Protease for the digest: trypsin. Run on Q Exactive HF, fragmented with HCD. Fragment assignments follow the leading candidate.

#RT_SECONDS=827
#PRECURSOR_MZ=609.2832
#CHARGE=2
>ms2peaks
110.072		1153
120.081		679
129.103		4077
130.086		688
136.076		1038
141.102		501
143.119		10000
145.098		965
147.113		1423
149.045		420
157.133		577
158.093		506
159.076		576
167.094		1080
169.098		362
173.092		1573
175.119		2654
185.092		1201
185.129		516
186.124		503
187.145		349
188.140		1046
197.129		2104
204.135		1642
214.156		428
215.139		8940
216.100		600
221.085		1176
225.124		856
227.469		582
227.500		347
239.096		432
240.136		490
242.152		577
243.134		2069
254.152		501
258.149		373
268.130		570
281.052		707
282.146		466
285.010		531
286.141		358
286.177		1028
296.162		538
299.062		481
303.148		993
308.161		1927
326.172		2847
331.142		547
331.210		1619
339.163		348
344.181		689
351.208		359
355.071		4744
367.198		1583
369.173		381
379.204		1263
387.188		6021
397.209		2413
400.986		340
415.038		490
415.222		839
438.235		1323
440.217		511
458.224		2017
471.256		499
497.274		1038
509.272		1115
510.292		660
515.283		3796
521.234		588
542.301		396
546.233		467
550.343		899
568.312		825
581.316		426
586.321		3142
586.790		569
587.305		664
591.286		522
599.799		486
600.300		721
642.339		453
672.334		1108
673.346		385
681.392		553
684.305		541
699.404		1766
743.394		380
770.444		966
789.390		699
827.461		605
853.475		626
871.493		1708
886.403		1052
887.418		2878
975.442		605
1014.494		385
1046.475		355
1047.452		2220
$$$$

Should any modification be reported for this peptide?
Yes. Mods: carbamidomethylation on the N-terminus and carbamidomethylation on C2.

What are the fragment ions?
  147.11 y1 +K
  204.14 y2 +G
  367.20 y3 +Y
  438.24 y4 +A
  509.27 y5 +A
  672.33 y6 +Y
  887.42 y8 +SQ
  1047.45 y9 +C(+57.02)
  331.14 b2 +(+57.02)-IC(+57.02)
  546.23 b4 +SQ
  129.10 y1-H2O
  130.09 y1-NH3
  186.12 y2-H2O
  143.12 a1
  303.15 a2
  136.08 immonium Y

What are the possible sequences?
(+57.02)-IC(+57.02)SQYAAYGK
Confidence: 0.90
Lower-ranked matches: none in contention